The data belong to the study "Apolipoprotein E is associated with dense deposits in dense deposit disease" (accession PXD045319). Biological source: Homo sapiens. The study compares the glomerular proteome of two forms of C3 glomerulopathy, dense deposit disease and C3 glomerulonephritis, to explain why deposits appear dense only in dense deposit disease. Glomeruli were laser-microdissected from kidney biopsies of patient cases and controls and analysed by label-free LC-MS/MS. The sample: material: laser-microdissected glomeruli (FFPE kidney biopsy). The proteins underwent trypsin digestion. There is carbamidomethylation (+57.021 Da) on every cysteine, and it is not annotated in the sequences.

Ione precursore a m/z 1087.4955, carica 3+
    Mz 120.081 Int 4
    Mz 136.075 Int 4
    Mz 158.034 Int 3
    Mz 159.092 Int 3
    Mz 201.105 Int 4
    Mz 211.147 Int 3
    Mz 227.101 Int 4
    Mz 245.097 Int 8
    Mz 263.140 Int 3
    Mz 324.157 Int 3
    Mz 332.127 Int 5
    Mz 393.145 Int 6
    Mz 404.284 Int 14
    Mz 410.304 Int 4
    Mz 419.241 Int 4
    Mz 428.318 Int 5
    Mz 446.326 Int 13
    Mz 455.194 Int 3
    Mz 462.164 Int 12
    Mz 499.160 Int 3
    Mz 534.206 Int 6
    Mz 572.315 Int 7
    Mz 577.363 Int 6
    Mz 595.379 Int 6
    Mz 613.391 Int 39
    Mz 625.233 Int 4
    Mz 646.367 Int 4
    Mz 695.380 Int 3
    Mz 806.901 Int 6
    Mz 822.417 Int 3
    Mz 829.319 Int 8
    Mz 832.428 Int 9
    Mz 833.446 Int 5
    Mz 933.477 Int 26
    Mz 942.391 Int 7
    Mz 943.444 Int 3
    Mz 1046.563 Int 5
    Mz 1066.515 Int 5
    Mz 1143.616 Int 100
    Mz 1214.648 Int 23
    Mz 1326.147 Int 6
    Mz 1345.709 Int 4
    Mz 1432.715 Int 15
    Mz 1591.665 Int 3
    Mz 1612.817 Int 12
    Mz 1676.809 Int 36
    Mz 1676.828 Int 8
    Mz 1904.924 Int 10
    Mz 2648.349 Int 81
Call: NDYSYWLSTPEPMPM(ox)SMAPITGENIRPF (tentative, 50%); NDYSYWLSTPEPMP(ox)MSMAPITGENIRPF (tentative, 45%)
Too few site-determining ions to place the modification firmly.
Species: Homo sapiens
Precursor neutral mass: 3259.465 Da
Fragment assignments, assuming the first: F immonium 120.081 | Y immonium 136.075 | W immonium 159.092 | internal-PE 227.101 | internal-PM(ox) 245.097 | y_2 263.140 | internal-PEP 324.157 | internal-PM(ox)S 332.127 | b_3 393.145 | y_3 419.241 | internal-PEPM 455.194 | b_4-H2O 462.164 | internal-PM(ox)SMA 534.206 | y_10^2 572.315 | b_5-H2O 625.233 | y_5 646.367 | b_6 829.319 | y_7 832.428 | y_8 933.477 | b_7 942.391 | y_9 1046.563 | y_10 1143.616 | y_11 1214.648 | y_12 1345.709 | y_13 1432.715 | y_15-CH4SO 1612.817 | y_15 1676.809 | y_17 1904.924